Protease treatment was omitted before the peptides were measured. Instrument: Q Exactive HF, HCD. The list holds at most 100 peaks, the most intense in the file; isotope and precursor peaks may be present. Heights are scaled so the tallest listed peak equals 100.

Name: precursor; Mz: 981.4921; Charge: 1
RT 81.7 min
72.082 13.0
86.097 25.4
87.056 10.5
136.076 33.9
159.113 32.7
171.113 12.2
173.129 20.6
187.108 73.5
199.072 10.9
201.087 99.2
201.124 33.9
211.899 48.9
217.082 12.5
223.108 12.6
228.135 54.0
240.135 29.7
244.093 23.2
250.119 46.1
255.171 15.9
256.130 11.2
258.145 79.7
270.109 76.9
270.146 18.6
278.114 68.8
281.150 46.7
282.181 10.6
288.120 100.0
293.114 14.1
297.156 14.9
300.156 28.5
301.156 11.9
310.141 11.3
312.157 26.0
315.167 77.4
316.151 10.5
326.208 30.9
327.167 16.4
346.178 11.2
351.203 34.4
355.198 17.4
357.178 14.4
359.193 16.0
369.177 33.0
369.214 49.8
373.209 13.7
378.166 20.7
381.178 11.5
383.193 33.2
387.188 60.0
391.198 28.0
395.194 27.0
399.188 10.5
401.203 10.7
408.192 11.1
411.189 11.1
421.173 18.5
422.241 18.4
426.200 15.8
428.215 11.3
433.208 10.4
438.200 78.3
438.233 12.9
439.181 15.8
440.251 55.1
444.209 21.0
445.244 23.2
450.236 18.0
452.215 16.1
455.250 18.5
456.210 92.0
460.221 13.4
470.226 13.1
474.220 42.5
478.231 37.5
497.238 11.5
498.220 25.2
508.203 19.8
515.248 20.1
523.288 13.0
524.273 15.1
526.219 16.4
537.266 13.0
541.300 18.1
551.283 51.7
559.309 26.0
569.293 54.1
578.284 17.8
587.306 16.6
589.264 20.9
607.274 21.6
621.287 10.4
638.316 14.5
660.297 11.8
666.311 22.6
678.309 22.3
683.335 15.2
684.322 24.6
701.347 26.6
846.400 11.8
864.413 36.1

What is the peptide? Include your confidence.
SVAESLNYV (very strong, 99%)

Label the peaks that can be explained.
| m/z | ion |
|---|---|
| 72.082 | Imm-V |
| 86.097 | Imm-L/I |
| 87.056 | Imm-N |
| 136.076 | Imm-Y |
| 159.113 | a2 |
| 187.108 | b2 |
| 258.145 | b3 |
| 270.109 | internal AES-H2O |
| 281.150 | y2 |
| 288.120 | internal AES |
| 297.156 | internal SLN-H2O |
| 300.156 | internal VAE |
| 315.167 | internal SLN |
| 359.193 | a4 |
| 369.177 | b4-H2O |
| 387.188 | b4 |
| 391.198 | internal LNY |
| 395.194 | y3 |
| 401.203 | internal AESL |
| 444.209 | internal ESLN |
| 456.210 | b5-H2O |
| 474.220 | b5 |
| 478.231 | internal SLNY |
| 559.309 | a6 |
| 569.293 | b6-H2O |
| 578.284 | y5-NH3 |
| 587.306 | b6 |
| 683.335 | b7-H2O |
| 684.322 | b7-NH3 |
| 701.347 | b7 |
| 846.400 | b8-H2O |
| 864.413 | b8 |

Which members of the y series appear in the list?
y2 and y3.

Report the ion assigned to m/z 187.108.
Ion: b2. m/z: 187.108. Corresponds to the first 2 residues (SV), charge 1+.

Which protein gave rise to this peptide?
Delta(3,5)-Delta(2,4)-dienoyl-CoA isomerase, mitochondrial (ECH1, Q13011), residues 286 to 294.